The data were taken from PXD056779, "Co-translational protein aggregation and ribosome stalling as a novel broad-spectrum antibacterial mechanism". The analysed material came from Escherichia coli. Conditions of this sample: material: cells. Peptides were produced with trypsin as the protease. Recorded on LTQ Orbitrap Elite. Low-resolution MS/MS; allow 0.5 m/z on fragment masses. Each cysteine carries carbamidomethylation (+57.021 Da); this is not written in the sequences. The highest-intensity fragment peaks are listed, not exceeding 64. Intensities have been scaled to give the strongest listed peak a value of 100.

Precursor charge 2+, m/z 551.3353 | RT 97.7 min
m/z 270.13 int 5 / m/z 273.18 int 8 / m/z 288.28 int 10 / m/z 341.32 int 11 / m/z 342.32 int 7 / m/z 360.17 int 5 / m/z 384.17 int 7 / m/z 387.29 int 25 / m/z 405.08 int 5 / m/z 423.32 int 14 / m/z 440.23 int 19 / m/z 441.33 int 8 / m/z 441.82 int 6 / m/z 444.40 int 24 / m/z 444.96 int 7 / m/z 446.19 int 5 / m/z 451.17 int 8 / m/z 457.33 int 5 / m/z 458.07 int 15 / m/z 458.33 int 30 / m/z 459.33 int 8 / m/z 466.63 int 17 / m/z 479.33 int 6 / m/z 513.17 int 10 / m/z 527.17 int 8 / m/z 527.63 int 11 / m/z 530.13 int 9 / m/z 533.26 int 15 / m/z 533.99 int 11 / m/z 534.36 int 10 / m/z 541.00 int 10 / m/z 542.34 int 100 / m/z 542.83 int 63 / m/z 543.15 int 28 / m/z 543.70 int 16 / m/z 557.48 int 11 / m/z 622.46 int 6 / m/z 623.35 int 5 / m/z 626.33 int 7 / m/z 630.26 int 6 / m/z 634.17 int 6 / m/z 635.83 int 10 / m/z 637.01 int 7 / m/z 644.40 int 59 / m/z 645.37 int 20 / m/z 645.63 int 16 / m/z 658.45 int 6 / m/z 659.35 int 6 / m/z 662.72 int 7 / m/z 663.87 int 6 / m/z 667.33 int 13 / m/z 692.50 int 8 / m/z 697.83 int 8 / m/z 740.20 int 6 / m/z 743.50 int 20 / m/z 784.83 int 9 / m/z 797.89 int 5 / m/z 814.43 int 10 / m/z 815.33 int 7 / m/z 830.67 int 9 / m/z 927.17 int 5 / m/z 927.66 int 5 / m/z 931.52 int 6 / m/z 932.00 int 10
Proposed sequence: GLTSVSLGVIR - 0.99
Modified residues: none
Theoretical neutral mass: 1100.6554 Da
Bonds covered: 9 of 10
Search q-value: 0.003
Protein match: Phosphate acetyltransferase (pta, P0A9M8)
Measured neutral mass: 1100.656 Da
Termini: one end was not made by the enzyme
Order not shown by the fragments: G1-L2
Marked peaks:
ion	m/z
y2	288.28
b4-H2O	341.32
y3	387.29
b5-H2O	440.23
y4	444.40
b5	458.33
b5 iso1	459.33
y9 2+	466.63
precursor-H2O 2+	542.34
y5	557.48
y6	644.40
y6 iso1	645.37
b7	658.45
y7	743.50
b9	814.43
y8	830.67
b10	927.66
y9	931.52